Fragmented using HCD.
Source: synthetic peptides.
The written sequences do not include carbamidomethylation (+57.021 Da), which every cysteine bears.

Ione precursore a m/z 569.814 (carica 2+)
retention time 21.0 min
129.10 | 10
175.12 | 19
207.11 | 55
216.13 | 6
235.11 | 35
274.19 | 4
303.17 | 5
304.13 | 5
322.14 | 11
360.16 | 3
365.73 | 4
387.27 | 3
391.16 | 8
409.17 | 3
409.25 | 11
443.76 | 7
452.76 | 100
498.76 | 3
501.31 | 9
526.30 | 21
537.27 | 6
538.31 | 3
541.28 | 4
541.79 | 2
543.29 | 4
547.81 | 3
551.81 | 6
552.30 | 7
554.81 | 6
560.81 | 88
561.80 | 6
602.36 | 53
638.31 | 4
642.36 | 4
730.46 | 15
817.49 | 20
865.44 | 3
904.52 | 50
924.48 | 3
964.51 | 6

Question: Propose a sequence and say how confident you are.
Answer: SFSSKTNLVR [confident]

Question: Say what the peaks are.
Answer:
- 175.12: y1
- 274.19: y2
- 387.27: y3
- 501.31: y4
- 602.36: y5
- 730.46: y6
- 365.73: y6++
- 817.49: y7
- 409.25: y7++
- 904.52: y8
- 452.76: y8++
- 526.30: y9++
- 235.11: b2
- 322.14: b3
- 409.17: b4
- 537.27: b5
- 638.31: b6
- 865.44: b8
- 964.51: b9
- 443.76: y8-H2O++
- 304.13: b3-H2O
- 391.16: b4-H2O
- 207.11: a2
- 560.81: precursor-H2O++
- 216.13: SK internal
- 303.17: SSK internal

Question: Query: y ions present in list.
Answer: y1, y2, y3, y4, y5, y6, y7, y8 and y9.

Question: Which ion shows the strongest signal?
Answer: The peak at m/z 452.76 is y8++: the last 8 residues (SSKTNLVR), charge 2+.